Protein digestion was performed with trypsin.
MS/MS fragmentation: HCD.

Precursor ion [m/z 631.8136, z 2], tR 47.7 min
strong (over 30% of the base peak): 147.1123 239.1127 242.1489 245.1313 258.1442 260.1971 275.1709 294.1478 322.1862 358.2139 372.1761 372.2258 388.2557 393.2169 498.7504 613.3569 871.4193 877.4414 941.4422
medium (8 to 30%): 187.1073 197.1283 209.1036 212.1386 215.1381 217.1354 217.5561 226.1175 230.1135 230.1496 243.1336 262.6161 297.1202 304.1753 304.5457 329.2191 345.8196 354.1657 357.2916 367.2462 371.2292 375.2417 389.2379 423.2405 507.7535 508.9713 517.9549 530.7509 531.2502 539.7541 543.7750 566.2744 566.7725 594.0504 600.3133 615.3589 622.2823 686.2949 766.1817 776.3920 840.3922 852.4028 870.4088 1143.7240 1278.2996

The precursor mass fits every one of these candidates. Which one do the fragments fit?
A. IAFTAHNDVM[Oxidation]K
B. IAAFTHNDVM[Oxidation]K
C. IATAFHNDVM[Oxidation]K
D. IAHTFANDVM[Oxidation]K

Answer: D (IAHTFANDVM[Oxidation]K). The b and y ion matches total 6 for A, 6 for B, 6 for C and 10 for D.

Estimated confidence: 0.99
Interpreted peaks:
| m/z | ion |
|---|---|
| 147.11 | y(1)+ |
| 230.15 | y(2)-CH4SO+ |
| 294.15 | y(2)+ |
| 304.18 | b(3)-H2O+ |
| 322.19 | b(3)+ |
| 329.22 | y(3)-CH4SO+ |
| 393.22 | y(3)+ |
| 423.24 | b(4)+ |
| 507.75 | y(9)-CH4SO++ |
| 530.75 | y(9)-H2O++ |
| 531.25 | y(9)-H2O++ 13C |
| 539.75 | y(9)++ |
| 566.27 | y(10)-H2O++ |
| 566.77 | y(10)-H2O++ 13C |
| 622.28 | y(5)+ |
| 776.39 | y(7)-CH4SO+ |
| 840.39 | y(7)+ |
| 852.40 | b(8)-H2O+ |
| 870.41 | b(8)+ |
| 877.44 | y(8)-CH4SO+ |
| 941.44 | y(8)+ |